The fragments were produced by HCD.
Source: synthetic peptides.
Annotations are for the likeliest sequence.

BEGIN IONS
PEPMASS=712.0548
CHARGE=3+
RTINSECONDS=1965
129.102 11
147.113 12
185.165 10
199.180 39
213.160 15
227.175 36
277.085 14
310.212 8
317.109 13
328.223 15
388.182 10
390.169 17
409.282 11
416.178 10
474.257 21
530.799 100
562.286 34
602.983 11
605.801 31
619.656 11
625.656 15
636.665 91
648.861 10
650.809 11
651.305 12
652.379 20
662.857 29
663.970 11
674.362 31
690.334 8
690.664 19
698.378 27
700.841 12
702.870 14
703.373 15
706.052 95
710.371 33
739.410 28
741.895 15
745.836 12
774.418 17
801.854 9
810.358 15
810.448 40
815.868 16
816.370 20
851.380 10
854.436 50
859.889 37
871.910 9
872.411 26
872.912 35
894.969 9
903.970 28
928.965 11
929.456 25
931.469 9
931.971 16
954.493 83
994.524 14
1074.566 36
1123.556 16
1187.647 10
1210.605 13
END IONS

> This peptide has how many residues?
The peptide is 19 residues long.

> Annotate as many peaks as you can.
{"y(1)": 147.113, "y(6)": 652.379, "y(7)": 739.410, "y(8)": 810.448, "y(9)(2+)": 474.257, "y(10)(2+)": 530.799, "y(13)(2+)": 710.371, "y(14)(2+)": 774.418, "y(15)(2+)": 854.436, "y(16)(2+)": 903.970, "y(16)(3+)": 602.983, "y(17)(2+)": 954.493, "y(17)(3+)": 636.665, "y(18)(3+)": 674.362, "b(2)": 227.175, "b(3)": 328.223, "b(9)": 1074.566, "b(10)": 1187.647, "b(11)(2+)": 662.857, "b(12)(2+)": 698.378, "b(13)(2+)": 741.895, "b(18)(2+)": 994.524, "y(1)-H2O": 129.102, "y(16)-H2O(2+)": 894.969, "b(3)-H2O": 310.212, "b(4)-H2O": 409.282, "a(2)": 199.180, "parent-H2O(3+)": 706.052}

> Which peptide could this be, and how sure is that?
LLTVC[+57.0215]KPFDLHASPHASIK
Conf.: confident
Runners-up: none